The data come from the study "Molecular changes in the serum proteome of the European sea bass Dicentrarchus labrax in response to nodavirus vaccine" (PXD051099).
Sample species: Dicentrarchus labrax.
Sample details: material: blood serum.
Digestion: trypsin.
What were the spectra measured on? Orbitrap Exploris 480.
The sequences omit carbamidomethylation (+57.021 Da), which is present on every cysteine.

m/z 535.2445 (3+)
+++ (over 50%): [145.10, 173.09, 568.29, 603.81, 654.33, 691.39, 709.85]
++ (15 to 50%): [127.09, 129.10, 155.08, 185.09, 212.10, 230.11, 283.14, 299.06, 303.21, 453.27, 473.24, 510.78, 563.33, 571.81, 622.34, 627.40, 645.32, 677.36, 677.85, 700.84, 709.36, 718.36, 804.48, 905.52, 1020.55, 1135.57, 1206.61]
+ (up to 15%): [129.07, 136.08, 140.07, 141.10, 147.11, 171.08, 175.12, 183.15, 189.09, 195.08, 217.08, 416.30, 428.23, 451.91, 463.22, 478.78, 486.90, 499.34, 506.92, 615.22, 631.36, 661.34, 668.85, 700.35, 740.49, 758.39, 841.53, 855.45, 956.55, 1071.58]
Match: TDPTSSCPPDGRWK
Confidence in the match: strong, 90%
Elemental formula: C67H102N20O24S
Bonds covered: 5 of 13
Organism: Dicentrarchus labrax
Residues whose order the peaks leave open: T1-D2, P3-C7, D10-W13
Matched peaks: 129.10: y1-18, 147.11: y1, 189.09: a2, 217.08: b2, 428.23: y7^2, 463.22: y12^3, 661.34: y5, 758.39: y6, 855.45: y7